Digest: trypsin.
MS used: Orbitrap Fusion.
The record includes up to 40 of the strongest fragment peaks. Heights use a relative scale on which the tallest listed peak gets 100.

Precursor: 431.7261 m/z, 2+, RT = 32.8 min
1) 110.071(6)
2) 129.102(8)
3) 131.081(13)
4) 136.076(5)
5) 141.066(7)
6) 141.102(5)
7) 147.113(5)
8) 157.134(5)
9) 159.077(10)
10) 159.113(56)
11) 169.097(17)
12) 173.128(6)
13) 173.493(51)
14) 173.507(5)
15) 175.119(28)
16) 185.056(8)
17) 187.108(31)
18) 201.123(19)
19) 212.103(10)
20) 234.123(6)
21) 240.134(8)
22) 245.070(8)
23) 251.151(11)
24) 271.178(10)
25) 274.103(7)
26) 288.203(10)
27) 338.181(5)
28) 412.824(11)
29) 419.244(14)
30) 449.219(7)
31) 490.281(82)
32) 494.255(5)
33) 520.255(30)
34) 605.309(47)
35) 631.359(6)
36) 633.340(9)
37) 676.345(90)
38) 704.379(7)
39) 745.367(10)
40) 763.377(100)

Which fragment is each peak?
mz,ion
763.377,y7
676.345,y6
490.281,y4
159.113,a2
605.309,y5
187.108,b2
175.119,y1
169.097,b2-H2O
419.244,y3
288.203,y2
271.178,y2-NH3
745.367,y7-H2O
240.134,b3-H2O
274.103,internal SAD

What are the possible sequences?
- VSADAMLR (0.99)
Probably co-isolated: GTAIAIC[Carboxymethyl]R, charge 2, m/z 431.73; its peaks: b2 159.077, y3 449.219, y4 520.255, y5 633.340, y6 704.379